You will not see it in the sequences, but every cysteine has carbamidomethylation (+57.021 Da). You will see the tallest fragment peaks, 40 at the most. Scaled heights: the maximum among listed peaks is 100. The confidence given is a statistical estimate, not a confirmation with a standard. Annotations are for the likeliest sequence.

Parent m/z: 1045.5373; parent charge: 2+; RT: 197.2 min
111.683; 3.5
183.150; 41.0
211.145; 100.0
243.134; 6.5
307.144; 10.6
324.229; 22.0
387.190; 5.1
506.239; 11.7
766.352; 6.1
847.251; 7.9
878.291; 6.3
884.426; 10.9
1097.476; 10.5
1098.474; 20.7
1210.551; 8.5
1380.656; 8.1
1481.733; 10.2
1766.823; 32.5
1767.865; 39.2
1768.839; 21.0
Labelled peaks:
y2 +CK	307.144
y4 +AQ	506.239
y9	1097.476
y10 +L	1210.551
y12 +GL	1380.656
y13 +T	1481.733
y16 +PST	1766.823
b2 +PL	211.145
b3 +L	324.229
a2	183.150
int(PSTT)	387.190
Peptide: PLLPSTTGLLNDNTFAQCK
Certainty: 0.90
Other possibilities: none found
Molecular formula: C91H148N24O30S
Monoisotopic mass: 2089.0514 Da
Error: +4.1 ppm
Matched intensity: 68%
Cleavages seen: 8 of 18
Source protein: D-3-phosphoglycerate dehydrogenase (PHGDH, O43175)
Residues: 208-226
Protein's organism: Homo sapiens

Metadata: Material from Homo sapiens was analysed. Conditions of this sample: strain: HEK293T; material: cells; method: Q Exactive, data-dependent MS/MS. Dissociation method: HCD.